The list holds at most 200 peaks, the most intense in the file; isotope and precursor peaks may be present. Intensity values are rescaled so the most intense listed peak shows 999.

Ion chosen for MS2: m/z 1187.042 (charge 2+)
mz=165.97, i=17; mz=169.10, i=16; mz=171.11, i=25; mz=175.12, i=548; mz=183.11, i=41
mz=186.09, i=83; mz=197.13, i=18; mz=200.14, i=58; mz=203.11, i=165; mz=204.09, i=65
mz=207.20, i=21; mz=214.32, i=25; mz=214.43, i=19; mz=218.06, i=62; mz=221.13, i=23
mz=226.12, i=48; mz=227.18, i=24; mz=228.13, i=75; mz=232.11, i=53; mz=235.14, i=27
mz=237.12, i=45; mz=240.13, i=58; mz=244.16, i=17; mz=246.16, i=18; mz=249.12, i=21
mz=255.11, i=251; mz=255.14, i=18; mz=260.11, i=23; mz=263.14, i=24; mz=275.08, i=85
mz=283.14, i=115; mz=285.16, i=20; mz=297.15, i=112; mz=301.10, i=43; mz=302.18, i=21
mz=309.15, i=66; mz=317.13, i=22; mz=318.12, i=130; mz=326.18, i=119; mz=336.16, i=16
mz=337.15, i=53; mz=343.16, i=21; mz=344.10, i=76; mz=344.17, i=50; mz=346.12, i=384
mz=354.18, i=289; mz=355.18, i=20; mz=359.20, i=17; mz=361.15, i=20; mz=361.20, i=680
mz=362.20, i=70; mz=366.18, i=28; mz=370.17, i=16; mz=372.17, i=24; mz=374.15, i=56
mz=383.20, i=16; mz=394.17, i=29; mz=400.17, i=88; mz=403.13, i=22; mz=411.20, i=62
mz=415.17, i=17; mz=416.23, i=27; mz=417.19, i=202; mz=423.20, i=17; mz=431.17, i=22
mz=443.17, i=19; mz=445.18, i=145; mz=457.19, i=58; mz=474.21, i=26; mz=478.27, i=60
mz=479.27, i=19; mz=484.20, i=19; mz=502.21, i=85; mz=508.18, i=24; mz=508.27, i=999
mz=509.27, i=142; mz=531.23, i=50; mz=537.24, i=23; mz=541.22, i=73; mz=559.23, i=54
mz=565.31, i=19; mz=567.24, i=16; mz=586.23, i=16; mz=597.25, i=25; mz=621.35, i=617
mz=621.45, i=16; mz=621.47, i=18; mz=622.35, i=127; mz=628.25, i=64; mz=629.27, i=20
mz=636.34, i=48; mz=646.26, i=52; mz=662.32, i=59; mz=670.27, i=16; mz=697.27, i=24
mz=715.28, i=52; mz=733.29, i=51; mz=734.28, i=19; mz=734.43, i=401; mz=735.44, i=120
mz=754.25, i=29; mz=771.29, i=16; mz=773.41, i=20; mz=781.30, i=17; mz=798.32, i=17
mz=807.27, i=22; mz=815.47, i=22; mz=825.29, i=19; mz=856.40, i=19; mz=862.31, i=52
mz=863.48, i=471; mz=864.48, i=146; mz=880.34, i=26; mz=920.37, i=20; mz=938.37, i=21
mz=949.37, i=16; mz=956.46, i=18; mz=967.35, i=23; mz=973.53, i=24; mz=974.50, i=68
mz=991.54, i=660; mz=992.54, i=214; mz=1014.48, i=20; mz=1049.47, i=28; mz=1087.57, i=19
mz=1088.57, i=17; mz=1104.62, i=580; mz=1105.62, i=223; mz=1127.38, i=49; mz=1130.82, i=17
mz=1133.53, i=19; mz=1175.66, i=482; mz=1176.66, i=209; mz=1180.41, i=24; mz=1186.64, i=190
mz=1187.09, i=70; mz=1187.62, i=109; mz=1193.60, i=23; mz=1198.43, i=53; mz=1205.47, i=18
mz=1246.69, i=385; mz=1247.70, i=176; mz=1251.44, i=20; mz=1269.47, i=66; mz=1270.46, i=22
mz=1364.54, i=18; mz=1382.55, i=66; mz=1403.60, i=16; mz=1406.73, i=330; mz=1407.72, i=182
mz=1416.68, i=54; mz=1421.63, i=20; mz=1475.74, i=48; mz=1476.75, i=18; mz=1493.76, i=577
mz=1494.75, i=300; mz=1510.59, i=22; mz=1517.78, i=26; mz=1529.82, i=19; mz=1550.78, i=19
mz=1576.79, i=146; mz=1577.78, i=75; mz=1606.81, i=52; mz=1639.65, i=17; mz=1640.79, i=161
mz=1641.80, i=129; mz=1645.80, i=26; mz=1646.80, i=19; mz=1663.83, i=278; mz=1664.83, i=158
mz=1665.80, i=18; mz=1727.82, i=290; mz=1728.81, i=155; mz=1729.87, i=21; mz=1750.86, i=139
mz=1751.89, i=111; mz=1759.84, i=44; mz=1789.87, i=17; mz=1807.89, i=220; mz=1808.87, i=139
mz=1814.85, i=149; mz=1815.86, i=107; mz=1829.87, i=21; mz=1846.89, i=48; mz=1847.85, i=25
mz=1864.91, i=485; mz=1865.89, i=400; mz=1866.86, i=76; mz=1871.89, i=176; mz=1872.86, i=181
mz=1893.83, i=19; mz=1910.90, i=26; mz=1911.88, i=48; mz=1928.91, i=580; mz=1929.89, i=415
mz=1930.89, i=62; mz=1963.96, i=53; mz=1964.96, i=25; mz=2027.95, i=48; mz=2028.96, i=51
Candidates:
1) AGGC[+57.0215]VGGSSM[+15.9949]SC[+57.0215]AALQELLFWR	99%
Modified residues: carbamidomethylation on C4, oxidation on M10 and carbamidomethylation on C12 | Stretches of unproven order: A1-G3
Peak annotations: 175.12 y1, 361.20 y2, 508.27 y3, 621.35 y4, 734.43 y5, 863.48 y6, 991.54 y7, 1104.62 y8, 1175.66 y9, 1246.69 y10, 1406.73 y11, 1493.76 y12, 1640.79 y13, 1727.82 y14, 1814.85 y15, 1871.89 y16, 1928.91 y17, 2027.95 y18, 1014.48 y18(2+), 186.09 b3, 346.12 b4, 445.18 b5, 502.21 b6, 559.23 b7, 646.26 b8, 733.29 b9, 880.34 b10, 967.35 b11, 1127.38 b12, 1198.43 b13, 1269.47 b14, 1382.55 b15, 1510.59 b16, 1639.65 b17, 344.17 y2-NH3, 973.53 y7-H2O, 974.50 y7-NH3, 1475.74 y12-H2O, 1576.79 y13-CH4SO, 1663.83 y14-CH4SO, 1750.86 y15-CH4SO, 1807.89 y16-CH4SO, 1864.91 y17-CH4SO, 1910.90 y17-H2O, 1911.88 y17-NH3, 1963.96 y18-CH4SO, 484.20 b6-H2O, 541.22 b7-H2O, 628.25 b8-H2O, 715.28 b9-H2O, 862.31 b10-H2O, 1180.41 b13-H2O, 1205.47 b14-CH4SO, 1251.44 b14-H2O, 1364.54 b15-H2O, 318.12 a4, 417.19 a5, 474.21 a6, 531.23 a7, 218.06 int. GC[+57.0215], 227.18 int. LL, 232.11 int. C[+57.0215]V-CO, 260.11 int. C[+57.0215]V, 275.08 int. GGC[+57.0215], 317.13 int. GC[+57.0215]V, 374.15 int. GGC[+57.0215]V, 362.20 y2 isotope, 509.27 y3 isotope, 622.35 y4 isotope, 735.44 y5 isotope, 864.48 y6 isotope, 992.54 y7 isotope, 1105.62 y8 isotope, 1176.66 y9 isotope, 1247.70 y10 isotope, 1270.46 b14 isotope, 1407.72 y11 isotope, 1476.75 y12-H2O isotope, 1494.75 y12 isotope, 1577.78 y13-CH4SO isotope, 1641.80 y13 isotope, 1664.83 y14-CH4SO isotope, 1815.86 y15 isotope, 1964.96 y18-CH4SO isotope, 2028.96 y18 isotope

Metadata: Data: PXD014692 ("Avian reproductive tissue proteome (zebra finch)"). Source species: Taeniopygia guttata. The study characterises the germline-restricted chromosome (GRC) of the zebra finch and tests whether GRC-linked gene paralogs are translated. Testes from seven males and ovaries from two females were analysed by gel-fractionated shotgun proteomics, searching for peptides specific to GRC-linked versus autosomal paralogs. Conditions of this sample: run type: fraction series; extract: RIPA buffer protein extract, SDS-PAGE in-gel tryptic digest. The protease here was trypsin. Peptides were fragmented with HCD and the spectra were recorded on Q Exactive.